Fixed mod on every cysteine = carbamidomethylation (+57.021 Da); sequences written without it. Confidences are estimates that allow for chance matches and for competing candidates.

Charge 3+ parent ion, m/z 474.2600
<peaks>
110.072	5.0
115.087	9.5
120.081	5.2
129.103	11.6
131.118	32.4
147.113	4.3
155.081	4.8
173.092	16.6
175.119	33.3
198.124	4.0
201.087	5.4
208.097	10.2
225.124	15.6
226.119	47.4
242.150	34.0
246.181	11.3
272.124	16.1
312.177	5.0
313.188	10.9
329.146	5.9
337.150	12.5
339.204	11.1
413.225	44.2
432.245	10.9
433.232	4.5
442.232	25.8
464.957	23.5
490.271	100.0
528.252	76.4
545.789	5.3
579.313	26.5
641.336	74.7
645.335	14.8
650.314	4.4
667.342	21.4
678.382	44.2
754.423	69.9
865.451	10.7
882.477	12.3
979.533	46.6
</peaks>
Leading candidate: LQAEPQLLDTHR
ID confidence: 90%
Chemical formula: C61H101N19O20
Calculated monoisotopic mass: 1419.7470 Da
Precursor error: +7.8 ppm
Explained intensity: 76%
Cleavages seen: 10 of 11
From protein: Zinc finger protein 408 (ZNF408, Q9H9D4)
Precursor neutral mass: 1419.758 Da
Order taken from the database: L1-Q2
Interpreted peaks: {"immonium H": 110.072, "internal AE-CO": 173.092, "y1": 175.119, "internal PQ-CO": 198.124, "internal AE": 201.087, "b2-NH3": 225.124, "internal PQ": 226.119, "b2": 242.150, "y2": 312.177, "b3": 313.188, "internal QAE": 329.146, "internal PQL": 339.204, "y3": 413.225, "y7-NH3^2": 433.232, "b4": 442.232, "y8^2": 490.271, "y4": 528.252, "y9-H2O^2": 545.789, "y5": 641.336, "y11-H2O^2": 645.335, "b6-NH3": 650.314, "b6": 667.342, "y6": 754.423, "y7-NH3": 865.451, "y7": 882.477, "y8": 979.533}

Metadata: Sample organism: Homo sapiens. Fragmentation method: HCD.